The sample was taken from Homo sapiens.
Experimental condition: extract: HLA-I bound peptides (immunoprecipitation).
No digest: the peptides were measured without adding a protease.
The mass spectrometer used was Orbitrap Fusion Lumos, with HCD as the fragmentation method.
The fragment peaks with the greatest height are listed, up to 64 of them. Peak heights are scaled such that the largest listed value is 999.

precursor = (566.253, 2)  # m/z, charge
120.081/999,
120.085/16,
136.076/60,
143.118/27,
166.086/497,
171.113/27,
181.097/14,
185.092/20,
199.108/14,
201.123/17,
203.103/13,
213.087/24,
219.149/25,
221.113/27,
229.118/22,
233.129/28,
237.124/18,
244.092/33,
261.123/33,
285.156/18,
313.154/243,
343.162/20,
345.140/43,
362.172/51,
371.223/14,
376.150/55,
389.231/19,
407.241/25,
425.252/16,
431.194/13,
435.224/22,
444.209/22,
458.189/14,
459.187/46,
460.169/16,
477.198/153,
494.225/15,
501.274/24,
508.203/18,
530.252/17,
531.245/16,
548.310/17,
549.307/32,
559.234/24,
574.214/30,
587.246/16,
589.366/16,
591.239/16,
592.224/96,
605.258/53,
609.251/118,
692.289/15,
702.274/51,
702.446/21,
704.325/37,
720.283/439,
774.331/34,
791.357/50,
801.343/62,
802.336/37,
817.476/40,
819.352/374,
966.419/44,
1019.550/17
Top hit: DPYTDQVFF
Posterior probability: 0.99
Mods: none | Monoisotopic mass: 1130.4920 Da | Intensity explained: 81% | Bond coverage: 7 of 8 | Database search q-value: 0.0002 | Neutral mass: 1130.491 Da | Order taken from the database: D1-P2
Assignments: 120.081: imm(F), 136.076: imm(Y), 166.086: y1, 185.092: a2, 213.087: b2, 233.129: int PY-CO, 244.092: int DQ, 261.123: int PY, 313.154: y2, 343.162: int DQV, 345.140: int TDQ, 362.172: int PYT, 376.150: b3, 444.209: int TDQV, 459.187: b4-H2O, 477.198: b4, 508.203: int YTDQ, 574.214: b5-H2O, 592.224: b5, 605.258: int PYTDQ, 692.289: a6, 702.274: b6-H2O, 704.325: int PYTDQV, 720.283: b6, 791.357: a7, 801.343: b7-H2O, 819.352: b7, 966.419: b8